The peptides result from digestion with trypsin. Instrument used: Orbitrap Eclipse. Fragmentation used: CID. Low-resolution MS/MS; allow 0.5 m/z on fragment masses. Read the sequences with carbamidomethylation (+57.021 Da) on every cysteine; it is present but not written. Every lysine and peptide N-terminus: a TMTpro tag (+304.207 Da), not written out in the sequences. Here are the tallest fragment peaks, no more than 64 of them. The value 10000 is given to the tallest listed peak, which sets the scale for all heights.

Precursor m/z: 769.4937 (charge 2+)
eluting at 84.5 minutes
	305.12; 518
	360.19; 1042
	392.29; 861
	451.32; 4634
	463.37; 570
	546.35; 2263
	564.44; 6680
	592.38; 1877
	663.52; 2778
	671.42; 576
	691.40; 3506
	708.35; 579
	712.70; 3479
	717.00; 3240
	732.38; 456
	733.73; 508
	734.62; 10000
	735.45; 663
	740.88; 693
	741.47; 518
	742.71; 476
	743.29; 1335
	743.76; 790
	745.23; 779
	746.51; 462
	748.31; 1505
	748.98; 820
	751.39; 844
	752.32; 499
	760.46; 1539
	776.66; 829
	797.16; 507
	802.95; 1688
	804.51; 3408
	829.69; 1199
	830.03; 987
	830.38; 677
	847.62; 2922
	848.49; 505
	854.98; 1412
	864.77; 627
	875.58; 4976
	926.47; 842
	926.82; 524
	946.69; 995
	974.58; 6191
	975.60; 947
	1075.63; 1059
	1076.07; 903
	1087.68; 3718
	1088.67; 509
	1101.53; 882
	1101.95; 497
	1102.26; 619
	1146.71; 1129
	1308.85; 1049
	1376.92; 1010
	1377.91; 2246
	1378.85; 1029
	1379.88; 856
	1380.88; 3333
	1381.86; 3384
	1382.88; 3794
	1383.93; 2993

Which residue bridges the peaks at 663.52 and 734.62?
The distance between the peaks is 71.10, which fits the residue mass of alanine (A), 71.04.

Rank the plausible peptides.
1) SAEVLAVLK: 0.99

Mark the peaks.
m/z 734.62: y4
m/z 564.44: y2
m/z 974.58: b7
m/z 875.58: b6
m/z 451.32: y1
m/z 1087.68: b8
m/z 691.40: b4
m/z 804.51: b5
m/z 847.62: y5
m/z 663.52: y3
m/z 546.35: y2-H2O
m/z 592.38: b3
m/z 760.46: precursor-H2O(2+)
m/z 1146.71: y8
m/z 1075.63: y7
m/z 946.69: y6
m/z 975.60: b7 isotope
m/z 392.29: b1
m/z 735.45: y4 isotope
m/z 463.37: b2
m/z 1088.67: b8 isotope
m/z 848.49: y5 isotope

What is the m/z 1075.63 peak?
Peak at m/z 1075.63, assigned y7: the last 7 residues (EVLAVLK), charge 1+.